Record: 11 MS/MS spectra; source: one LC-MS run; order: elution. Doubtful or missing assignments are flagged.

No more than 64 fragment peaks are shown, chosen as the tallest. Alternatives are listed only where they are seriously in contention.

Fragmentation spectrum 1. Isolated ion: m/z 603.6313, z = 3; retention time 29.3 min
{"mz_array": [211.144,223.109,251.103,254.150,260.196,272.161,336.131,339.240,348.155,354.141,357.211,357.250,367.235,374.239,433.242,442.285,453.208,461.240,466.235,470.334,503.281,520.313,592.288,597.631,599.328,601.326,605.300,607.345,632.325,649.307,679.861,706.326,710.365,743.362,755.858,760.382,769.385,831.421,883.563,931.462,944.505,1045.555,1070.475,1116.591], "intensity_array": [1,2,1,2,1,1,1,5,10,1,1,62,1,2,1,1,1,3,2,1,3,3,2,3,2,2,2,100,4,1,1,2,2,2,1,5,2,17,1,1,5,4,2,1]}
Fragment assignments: y3-H2O at 357.211, y4 at 503.281, y10^2 at 592.288, parent-H2O^3 at 597.631, y5 at 632.325, y11^2 at 649.307, y12^2 at 706.326, y13^2 at 755.858, y6 at 769.385, y9 at 1070.475
First choice: QAVVNNLDDAHEQIDK
How sure: 90%
Explained intensity: 8%
Measured neutral mass: 1807.872 Da

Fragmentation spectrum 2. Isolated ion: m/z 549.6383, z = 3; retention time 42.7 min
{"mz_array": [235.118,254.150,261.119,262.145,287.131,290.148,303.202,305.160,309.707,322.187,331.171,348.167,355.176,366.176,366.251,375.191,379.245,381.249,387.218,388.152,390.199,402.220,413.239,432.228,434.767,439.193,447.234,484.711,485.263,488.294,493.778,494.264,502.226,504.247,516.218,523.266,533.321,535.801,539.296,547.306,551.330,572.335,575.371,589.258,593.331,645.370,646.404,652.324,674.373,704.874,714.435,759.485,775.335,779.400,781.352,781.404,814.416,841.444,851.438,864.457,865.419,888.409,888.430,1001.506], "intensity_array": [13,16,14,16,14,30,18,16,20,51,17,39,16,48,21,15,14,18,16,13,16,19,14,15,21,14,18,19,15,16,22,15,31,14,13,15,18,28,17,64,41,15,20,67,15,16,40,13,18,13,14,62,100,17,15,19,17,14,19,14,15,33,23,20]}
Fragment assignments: y2 at 290.148, int PVIA at 381.249, y3-NH3 at 388.152, y4 at 502.226, b5 at 575.371, y5 at 589.258, b6 at 646.404, b7 at 759.485, y6 at 775.335, y7 at 888.430, y8 at 1001.506
First choice: HKPVIAILWSPDDR
How sure: 99%
Explained intensity: 29%
Measured neutral mass: 1645.893 Da

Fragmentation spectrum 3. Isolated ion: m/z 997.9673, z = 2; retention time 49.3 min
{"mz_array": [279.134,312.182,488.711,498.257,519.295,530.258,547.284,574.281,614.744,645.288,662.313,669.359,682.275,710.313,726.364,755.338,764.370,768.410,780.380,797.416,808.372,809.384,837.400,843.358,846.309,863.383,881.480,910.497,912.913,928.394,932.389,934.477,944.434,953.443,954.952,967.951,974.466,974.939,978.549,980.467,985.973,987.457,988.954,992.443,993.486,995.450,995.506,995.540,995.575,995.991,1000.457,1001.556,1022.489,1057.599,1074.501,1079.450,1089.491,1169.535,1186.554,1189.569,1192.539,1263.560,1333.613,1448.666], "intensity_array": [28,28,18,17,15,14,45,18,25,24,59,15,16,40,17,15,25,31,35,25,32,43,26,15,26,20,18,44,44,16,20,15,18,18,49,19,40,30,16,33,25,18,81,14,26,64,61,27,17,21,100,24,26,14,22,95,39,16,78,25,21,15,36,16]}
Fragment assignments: y2 at 312.182, a5 at 519.295, b5-NH3 at 530.258, b5 at 547.284, b6-NH3 at 645.288, b6 at 662.313, b7 at 809.384, y14^2 at 863.383, y15^2 at 912.913, y16-H2O^2 at 953.443, y8 at 974.466, parent-H2O^2 at 988.954, y9 at 1089.491, y10-NH3 at 1169.535, y10 at 1186.554, y11 at 1333.613, y12 at 1448.666
First choice: AVVNYDFPN(deam)GVEDYVHR
How sure: 98%
Explained intensity: 32%
Measured neutral mass: 1993.920 Da

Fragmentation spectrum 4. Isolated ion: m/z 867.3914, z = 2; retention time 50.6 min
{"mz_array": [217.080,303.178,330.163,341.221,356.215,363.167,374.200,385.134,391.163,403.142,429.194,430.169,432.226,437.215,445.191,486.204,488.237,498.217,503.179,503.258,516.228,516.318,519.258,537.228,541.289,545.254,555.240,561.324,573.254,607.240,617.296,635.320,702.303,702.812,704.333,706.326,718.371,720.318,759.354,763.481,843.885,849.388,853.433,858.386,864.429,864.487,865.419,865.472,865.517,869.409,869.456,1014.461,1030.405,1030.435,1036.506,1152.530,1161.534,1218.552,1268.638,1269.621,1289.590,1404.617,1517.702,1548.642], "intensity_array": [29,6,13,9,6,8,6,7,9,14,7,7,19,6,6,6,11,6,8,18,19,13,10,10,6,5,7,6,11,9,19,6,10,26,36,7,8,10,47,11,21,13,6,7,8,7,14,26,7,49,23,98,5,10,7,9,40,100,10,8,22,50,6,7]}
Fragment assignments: b2 at 217.080, y2 at 303.178, b3 at 330.163, int N(deam)AGF at 391.163, y3 at 432.226, b4 at 445.191, a5 at 488.237, b5-H2O at 498.217, y4 at 503.258, b5 at 516.228, a6 at 545.254, b6-H2O at 555.240, b6 at 573.254, y5 at 617.296, b7-H2O at 702.303, y12^2 at 702.812, y6 at 704.333, b7 at 720.318, y13^2 at 759.354, b8-H2O at 849.388, parent-H2O^2 at 858.386, y8 at 1014.461, y9 at 1161.534, y10 at 1218.552, y11 at 1289.590, y12 at 1404.617, y13 at 1517.702
First choice: SEIN(deam)AGFFYSNAEQR
How sure: 99%
Explained intensity: 63%
Measured neutral mass: 1732.768 Da

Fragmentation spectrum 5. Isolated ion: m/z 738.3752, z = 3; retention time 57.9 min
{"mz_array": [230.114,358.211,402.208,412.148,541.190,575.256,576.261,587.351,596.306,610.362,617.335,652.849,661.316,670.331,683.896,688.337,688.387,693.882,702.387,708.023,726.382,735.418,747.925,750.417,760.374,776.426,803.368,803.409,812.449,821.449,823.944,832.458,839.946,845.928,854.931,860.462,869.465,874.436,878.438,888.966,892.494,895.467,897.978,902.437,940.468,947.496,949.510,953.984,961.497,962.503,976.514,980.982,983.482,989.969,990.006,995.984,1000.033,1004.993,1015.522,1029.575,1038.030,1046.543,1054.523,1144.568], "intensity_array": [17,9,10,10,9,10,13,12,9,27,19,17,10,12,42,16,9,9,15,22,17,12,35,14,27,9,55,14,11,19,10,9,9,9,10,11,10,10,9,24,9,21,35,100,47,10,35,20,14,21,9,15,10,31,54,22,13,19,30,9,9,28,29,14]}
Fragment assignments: b10^2 at 576.261, y5 at 587.351, b6 at 661.316, b13-NH3^2 at 688.337, y6 at 750.417, b7 at 760.374, y7 at 821.449, y16-NH3^2 at 878.438, y8 at 892.494, y9 at 949.510
First choice: HFGVGYVYNNLGAAYLELGR
How sure: 90%
Explained intensity: 13%
Measured neutral mass: 2212.104 Da

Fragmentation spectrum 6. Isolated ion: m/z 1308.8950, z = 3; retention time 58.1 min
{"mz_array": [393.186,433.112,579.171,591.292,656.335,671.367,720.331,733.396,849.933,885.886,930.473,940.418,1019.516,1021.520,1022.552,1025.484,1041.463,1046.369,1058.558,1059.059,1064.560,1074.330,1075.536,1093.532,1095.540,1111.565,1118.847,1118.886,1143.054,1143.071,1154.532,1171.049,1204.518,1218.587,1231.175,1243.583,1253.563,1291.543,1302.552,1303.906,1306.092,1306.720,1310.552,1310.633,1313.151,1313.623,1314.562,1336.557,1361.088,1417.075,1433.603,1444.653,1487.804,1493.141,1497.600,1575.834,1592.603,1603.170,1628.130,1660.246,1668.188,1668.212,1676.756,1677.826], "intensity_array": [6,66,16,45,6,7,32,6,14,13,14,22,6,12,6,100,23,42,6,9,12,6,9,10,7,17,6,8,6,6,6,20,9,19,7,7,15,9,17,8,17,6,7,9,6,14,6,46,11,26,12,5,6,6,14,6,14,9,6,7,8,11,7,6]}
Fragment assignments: y3 at 393.186, y5 at 591.292, b7 at 671.367, y6 at 720.331, y15^2 at 885.886, b9 at 930.473, y8 at 940.418, y9 at 1041.463, b10-H2O at 1075.536, b10 at 1093.532, y10 at 1204.518, b11 at 1253.563, y11 at 1291.543, y24^2 at 1336.557, b16 at 1676.756
First choice: IATTGNIC(cam)VYC(cam)PGGPDSDFEYSTQSYTGYEPTSMR
How sure: 90%
Explained intensity: 29%
Measured neutral mass: 3923.663 Da

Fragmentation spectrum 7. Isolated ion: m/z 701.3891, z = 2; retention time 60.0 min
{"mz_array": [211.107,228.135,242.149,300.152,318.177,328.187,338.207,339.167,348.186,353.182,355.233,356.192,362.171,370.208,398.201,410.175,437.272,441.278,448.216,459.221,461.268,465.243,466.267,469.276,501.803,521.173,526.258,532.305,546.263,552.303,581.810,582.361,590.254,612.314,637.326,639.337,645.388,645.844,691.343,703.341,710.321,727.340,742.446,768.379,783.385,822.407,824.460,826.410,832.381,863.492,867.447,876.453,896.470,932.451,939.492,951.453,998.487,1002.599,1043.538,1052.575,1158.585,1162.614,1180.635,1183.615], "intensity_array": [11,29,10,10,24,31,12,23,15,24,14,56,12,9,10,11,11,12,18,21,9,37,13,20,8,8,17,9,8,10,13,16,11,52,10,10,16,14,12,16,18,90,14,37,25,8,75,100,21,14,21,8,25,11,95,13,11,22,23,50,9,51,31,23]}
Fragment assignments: y4 at 348.186, y5 at 461.268, y10^2 at 501.803, y6 at 532.305, y7 at 645.388, y10 at 1002.599
First choice: AVDNPFLLAIGGSK
How sure: 80%
Measured neutral mass: 1400.764 Da

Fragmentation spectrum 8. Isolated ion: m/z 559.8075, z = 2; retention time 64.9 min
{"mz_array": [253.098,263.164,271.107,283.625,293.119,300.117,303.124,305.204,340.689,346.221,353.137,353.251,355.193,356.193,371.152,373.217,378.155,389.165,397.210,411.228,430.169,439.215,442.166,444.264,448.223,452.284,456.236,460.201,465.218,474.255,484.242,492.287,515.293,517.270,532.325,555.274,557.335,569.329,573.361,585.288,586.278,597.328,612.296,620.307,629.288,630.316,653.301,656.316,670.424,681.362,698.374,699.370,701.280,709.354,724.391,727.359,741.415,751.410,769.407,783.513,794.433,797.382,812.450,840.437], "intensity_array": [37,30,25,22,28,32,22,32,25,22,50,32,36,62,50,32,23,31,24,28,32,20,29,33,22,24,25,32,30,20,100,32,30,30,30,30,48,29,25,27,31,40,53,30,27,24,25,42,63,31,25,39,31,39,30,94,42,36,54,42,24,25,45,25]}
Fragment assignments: a6 at 569.329, b6 at 597.328, b7 at 698.374, a8 at 741.415, b8-H2O at 751.410, b8 at 769.407, a9 at 812.450, b9 at 840.437
First choice: LPGISETAAIF
How sure: 60%
Measured neutral mass: 1117.600 Da

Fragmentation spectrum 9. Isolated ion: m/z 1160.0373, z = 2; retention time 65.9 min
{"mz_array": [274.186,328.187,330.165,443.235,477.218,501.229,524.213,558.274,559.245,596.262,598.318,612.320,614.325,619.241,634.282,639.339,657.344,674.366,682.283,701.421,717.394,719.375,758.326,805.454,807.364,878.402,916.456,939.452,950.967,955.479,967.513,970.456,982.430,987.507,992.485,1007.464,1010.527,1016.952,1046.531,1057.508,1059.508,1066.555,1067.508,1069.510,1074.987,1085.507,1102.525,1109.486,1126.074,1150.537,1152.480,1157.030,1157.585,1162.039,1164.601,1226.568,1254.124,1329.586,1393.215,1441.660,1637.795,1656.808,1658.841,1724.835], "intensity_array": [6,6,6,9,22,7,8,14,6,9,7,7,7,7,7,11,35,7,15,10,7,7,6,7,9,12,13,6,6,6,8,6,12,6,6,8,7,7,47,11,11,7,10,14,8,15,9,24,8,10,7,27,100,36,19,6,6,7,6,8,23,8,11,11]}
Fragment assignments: y4 at 477.218, b4 at 524.213, b6 at 682.283, b8 at 878.402, b18^2 at 970.456, b20^2 at 1085.507, y13 at 1441.660, y15 at 1637.795, y16 at 1724.835
First choice: FNDFASPVLTSSDFDAKPMVM
How sure: 90%
Explained intensity: 15%
Measured neutral mass: 2318.060 Da

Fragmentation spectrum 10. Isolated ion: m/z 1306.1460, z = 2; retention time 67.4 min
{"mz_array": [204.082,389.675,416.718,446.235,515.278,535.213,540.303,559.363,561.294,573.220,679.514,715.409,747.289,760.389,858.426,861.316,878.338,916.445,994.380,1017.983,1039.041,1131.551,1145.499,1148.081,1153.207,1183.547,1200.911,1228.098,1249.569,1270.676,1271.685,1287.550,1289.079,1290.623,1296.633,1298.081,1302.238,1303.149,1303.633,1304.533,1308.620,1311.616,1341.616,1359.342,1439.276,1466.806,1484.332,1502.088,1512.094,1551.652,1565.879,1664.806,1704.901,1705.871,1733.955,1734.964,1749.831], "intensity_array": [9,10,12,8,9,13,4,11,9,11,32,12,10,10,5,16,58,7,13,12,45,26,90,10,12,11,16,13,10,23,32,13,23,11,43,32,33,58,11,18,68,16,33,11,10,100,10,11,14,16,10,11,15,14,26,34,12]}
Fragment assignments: b5 at 535.213, y4 at 559.363, b7 at 747.289, b8-NH3 at 861.316, b8 at 878.338, y19^2 at 1039.041, y21-NH3^2 at 1131.551, b11 at 1145.499, y11 at 1270.676, y11 M+1 at 1271.685, b13 at 1341.616, y13 at 1466.806, y14 at 1565.879, y16 at 1733.955, y16 M+1 at 1734.964
First choice: FANSDPDMPAVPVPASQVNDWLLK
How sure: 90%
Explained intensity: 43%
Measured neutral mass: 2610.277 Da

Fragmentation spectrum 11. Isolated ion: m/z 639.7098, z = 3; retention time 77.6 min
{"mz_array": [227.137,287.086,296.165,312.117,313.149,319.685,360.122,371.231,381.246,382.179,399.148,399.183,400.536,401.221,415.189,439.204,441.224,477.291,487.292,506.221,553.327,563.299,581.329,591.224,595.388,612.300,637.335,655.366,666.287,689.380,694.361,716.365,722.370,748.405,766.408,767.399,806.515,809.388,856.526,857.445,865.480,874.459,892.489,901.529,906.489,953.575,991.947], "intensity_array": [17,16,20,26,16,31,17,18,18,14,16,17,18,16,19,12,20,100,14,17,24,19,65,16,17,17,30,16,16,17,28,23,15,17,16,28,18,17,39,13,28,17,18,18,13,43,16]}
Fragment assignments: y7-H2O^2 at 371.231, b3 at 381.246, y9^2 at 477.291, b5 at 581.329, b7-H2O at 748.405, b7 at 766.408, y8 at 856.526, b8 at 865.480, y9 at 953.575
First choice: (+26)-ILQEAGQVVPPTLSALVR
How sure: 40%
Measured neutral mass: 1916.108 Da

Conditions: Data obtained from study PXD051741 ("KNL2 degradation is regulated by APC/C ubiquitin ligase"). Species sampled: Arabidopsis thaliana. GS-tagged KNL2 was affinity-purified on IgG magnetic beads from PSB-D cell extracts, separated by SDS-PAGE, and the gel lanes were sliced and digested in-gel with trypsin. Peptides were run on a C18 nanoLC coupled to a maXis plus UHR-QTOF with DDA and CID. Conditions of this sample: extract: IgG bead affinity purification, in-gel tryptic digest. Enzyme: trypsin. Instrument of acquisition: maXis.